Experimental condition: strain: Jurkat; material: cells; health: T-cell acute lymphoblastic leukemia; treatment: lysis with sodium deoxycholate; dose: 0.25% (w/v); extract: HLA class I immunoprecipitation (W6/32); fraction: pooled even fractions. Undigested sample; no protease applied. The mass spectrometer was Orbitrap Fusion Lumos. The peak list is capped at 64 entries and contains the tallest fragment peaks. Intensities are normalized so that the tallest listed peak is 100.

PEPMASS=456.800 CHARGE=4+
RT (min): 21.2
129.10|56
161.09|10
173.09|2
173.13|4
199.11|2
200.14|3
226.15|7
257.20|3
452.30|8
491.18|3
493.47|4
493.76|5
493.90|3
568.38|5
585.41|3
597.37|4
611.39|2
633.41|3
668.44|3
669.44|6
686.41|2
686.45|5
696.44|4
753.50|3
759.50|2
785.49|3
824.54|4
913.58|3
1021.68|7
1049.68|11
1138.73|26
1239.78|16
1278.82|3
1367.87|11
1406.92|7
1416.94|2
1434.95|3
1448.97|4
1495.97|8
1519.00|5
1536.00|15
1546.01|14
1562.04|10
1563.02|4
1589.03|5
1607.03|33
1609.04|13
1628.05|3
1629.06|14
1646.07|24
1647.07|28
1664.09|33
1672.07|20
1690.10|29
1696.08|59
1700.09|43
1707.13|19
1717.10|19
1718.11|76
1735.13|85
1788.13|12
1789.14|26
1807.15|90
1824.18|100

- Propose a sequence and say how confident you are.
  KSIKKTPKKVKKPATAA
How sure: 0.99

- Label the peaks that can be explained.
  161.09: y2
686.41: y7
785.49: y8
913.58: y9
1138.73: y11
1239.78: y12
1367.87: y13
1495.97: y14
1609.04: y15
1696.08: y16
585.41: b5
686.45: b6
1664.09: b15
1735.13: b16
611.39: y12-H2O 2+
199.11: b2-NH3
568.38: b5-NH3
668.44: b6-H2O
1021.68: b9-H2O
1546.01: b14-NH3
1646.07: b15-H2O
1647.07: b15-NH3
1718.11: b16-NH3
1707.13: a16
452.30: prec-H2O 4+
1824.18: prec
173.09: internal AT
226.15: internal PK
257.20: internal KK

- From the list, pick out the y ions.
  y2, y7, y8, y9, y11, y12, y13, y14, y15 and y16.

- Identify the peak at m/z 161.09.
  m/z 161.09 corresponds to y2, i.e. the last 2 residues (AA), charge 1+.

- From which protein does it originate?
  Histone H1.3 (H1-3, P16402), residues 150 to 166.